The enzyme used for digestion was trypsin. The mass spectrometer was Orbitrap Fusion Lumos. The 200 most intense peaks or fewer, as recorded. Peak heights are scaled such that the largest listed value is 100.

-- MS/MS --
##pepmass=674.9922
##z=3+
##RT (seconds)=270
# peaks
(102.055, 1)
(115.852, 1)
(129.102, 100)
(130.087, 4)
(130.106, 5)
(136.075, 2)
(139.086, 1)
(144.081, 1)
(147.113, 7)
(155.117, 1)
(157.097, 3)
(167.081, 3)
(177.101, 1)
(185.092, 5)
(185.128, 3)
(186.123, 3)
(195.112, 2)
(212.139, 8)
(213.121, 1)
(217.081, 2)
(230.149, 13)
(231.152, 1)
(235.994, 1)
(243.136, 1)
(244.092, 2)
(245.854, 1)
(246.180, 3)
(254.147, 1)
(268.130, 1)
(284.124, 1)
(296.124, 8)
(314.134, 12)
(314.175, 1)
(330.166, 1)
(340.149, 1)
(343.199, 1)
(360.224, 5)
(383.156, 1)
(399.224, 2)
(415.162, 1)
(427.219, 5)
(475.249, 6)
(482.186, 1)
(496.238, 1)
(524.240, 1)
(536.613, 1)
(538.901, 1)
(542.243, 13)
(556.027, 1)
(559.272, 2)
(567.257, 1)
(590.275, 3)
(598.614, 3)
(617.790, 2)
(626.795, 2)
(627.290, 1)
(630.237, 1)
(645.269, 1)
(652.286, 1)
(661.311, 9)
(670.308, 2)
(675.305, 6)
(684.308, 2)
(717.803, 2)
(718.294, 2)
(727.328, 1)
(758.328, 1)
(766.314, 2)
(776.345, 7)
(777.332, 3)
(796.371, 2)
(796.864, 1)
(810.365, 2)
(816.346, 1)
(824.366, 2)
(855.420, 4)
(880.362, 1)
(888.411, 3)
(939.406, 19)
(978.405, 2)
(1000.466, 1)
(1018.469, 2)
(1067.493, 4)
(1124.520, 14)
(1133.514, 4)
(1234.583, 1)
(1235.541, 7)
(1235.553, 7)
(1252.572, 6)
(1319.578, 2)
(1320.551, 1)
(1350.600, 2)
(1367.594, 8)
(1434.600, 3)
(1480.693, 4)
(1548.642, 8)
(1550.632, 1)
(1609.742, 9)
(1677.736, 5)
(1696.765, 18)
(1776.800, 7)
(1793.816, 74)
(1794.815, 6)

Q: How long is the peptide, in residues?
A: Residue count: 18.

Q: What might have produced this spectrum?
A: TKPSELDQGKYDADDNVK
Conf.: very high, 99%
Also possible: nothing close

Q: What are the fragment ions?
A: 129.10 is y1-H2O; 1793.82 is y16; 939.41 is y8; 1696.77 is y15; 1124.52 is y10; 542.24 is int. PSELD; 230.15 is b2; 314.13 is int. PSE; 661.31 is y6; 1609.74 is y14; 1367.59 is y12; 212.14 is b2-H2O; 296.12 is int. PSE-H2O; 1235.55 is y11-NH3; 776.35 is y7; 1776.80 is y16-NH3; 147.11 is y1; 475.25 is y4; 1252.57 is y11; 1794.82 is y16 M+1; 427.22 is int. PSEL; 185.09 is int. PS; 360.22 is y3; 130.11 is y1-H2O M+1; 1480.69 is y13; 1067.49 is y9; 130.09 is y1-NH3; 590.28 is y5; 157.10 is int. PS-CO; 246.18 is y2; 598.61 is y16^3+; 186.12 is int. GK; 888.41 is y16-H2O^2+; 167.08 is int. PS-H2O; 626.80 is y11^2+; 217.08 is int. SE; 617.79 is y11-H2O^2+; 136.08 is immonium Y; 1350.60 is y12-NH3; 244.09 is int. DQ; 796.37 is y14-H2O^2+; 684.31 is y12^2+; 330.17 is int. SEL; 758.33 is y7-H2O; 1234.58 is y11-H2O; 231.15 is b2 M+1; 343.20 is y3-NH3; 243.14 is int. EL; 213.12 is b2-NH3; 102.06 is immonium E